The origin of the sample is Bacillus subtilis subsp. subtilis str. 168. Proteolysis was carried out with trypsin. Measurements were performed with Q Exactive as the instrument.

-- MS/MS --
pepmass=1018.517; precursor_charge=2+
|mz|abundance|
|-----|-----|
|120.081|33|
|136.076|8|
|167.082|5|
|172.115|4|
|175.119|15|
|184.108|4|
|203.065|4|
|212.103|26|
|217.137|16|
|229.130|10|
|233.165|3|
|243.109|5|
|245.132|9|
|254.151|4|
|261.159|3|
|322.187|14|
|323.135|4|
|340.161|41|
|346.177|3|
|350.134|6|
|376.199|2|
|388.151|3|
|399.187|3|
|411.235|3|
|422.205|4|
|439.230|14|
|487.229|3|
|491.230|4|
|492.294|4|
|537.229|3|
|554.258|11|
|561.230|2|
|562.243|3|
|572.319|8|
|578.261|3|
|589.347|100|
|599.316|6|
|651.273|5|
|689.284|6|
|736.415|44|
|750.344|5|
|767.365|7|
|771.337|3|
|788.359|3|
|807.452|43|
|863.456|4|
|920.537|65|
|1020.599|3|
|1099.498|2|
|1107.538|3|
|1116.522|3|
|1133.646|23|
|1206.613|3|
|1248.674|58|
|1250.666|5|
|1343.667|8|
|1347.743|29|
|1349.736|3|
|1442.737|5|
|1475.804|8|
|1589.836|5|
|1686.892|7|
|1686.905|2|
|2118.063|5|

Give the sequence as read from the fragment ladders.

The precursor ion (m/z 1018.517, charge 2+) has a neutral mass of 2035.019 Da.

y series, reading in from the C-terminus, initial value water plus a proton (19.018):
y1 175.119: +156.101 = R
y2 322.187: +147.068 = F
y4 492.294: +170.107 = a gap that fits A + V, or G + L/I (order open)
y5 589.347: +97.053 = P
y6 736.415: +147.068 = F
y7 807.452: +71.037 = A
y8 920.537: +113.085 = L/I
y10 1133.646: +213.109 = a gap that fits G + R, or N + V (order open)
y11 1248.674: +115.028 = maybe D
y12 1347.743: +99.069 = V
y13 1475.804: +128.061 = Q
y14 1589.836: +114.032 = N
y15 1686.892: +97.056 = P
From the last y ion up to MH+: 349.13 = a gap that fits W + Y (order open)

The b-ion series, read from the N-terminus, with a start of 1.007 (one proton):
b2 203.065: +202.058 = a gap that fits A + M, or C + V, or D + S (order open)
b3 350.134: +147.069 = F
b5 561.230: +211.096 = a gap that fits N + P (order open)
b6 689.284: +128.054 = Q
b7 788.359: +99.075 = V

Together the steps give <202.058>FPNQV<115.028><213.109>LAFP<170.107>FR, with each open stretch written as its mass. L is written for L/I.

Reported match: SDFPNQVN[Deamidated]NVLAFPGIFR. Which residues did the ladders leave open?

- SD: calculated 202.059, observed 202.058
- N[Deamidated]: calculated 115.027, observed 115.028
- NV: calculated 213.111, observed 213.109
- GI: calculated 170.106, observed 170.107
Total: 2035.016 Da calculated, 2035.019 Da from the precursor.

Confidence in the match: 99%
Annotation:
  175.12 y1 +R
  322.19 y2 +F
  492.29 y4 +GI
  589.35 y5 +P
  736.42 y6 +F
  807.45 y7 +A
  920.54 y8 +L
  1133.65 y10 +NV
  1248.67 y11 +N[Deamidated]
  1347.74 y12 +V
  1475.80 y13 +Q
  1589.84 y14 +N
  1686.89 y15 +P
  203.07 b2 +SD
  350.13 b3 +F
  561.23 b5 +PN
  689.28 b6 +Q
  788.36 b7 +V
  572.32 y5-NH3
  771.34 b7-NH3
  184.11 PN-CO internal
  212.10 PN internal
  233.17 IF-CO internal
  243.11 NQ internal
  261.16 IF internal
  340.16 PNQ internal
  439.23 PNQV internal
  487.23 FPNQ internal
  554.26 PNQVN[Deamidated] internal
  120.08 imm(F)